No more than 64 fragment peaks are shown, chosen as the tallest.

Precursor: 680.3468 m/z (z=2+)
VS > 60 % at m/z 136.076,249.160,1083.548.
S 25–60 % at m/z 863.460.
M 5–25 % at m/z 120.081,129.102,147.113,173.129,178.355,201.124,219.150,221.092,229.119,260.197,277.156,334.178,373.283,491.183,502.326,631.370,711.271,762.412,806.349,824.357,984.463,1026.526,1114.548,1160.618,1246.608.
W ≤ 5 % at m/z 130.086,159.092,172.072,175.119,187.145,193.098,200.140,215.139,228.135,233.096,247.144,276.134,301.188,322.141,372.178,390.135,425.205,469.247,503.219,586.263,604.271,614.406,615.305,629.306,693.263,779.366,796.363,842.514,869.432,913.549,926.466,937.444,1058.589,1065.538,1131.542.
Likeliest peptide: LYGYTMEELIK 0.99
Modified residues: none
Share of listed intensity explained: 70%
Cleavages seen: 10 of 10
Stretches of unproven order: none
Assignments: 129.102 [y1-H2O] | 130.086 [y1-NH3] | 136.076 [imm. Y] | 147.113 [y1] | 193.098 [internal YG-CO] | 221.092 [internal YG] | 233.096 [internal TM] | 249.160 [a2] | 260.197 [y2] | 277.156 [b2] | 322.141 [internal GYT] | 334.178 [b3] | 372.178 [internal EEL] | 373.283 [y3] | 390.135 [internal MEE] | 491.183 [internal TMEE] | 502.326 [y4] | 503.219 [internal MEEL] | 631.370 [y5] | 762.412 [y6] | 863.460 [y7] | 1026.526 [y8] | 1065.538 [y9-H2O] | 1083.548 [y9] | 1246.608 [y10]

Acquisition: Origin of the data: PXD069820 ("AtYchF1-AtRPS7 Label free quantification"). Biological source: Arabidopsis thaliana. Total protein from 11-day-old whole seedlings, chloroform-methanol precipitation, urea lysis, DTT/iodoacetamide, overnight tryptic digestion, C18 desalting; label-free LC-MS/MS on an Orbitrap Fusion Lumos. The sample: material: whole seedlings; time: 11 days old. Proteins were digested with trypsin. Spectra were recorded on Orbitrap Fusion Lumos using HCD fragmentation.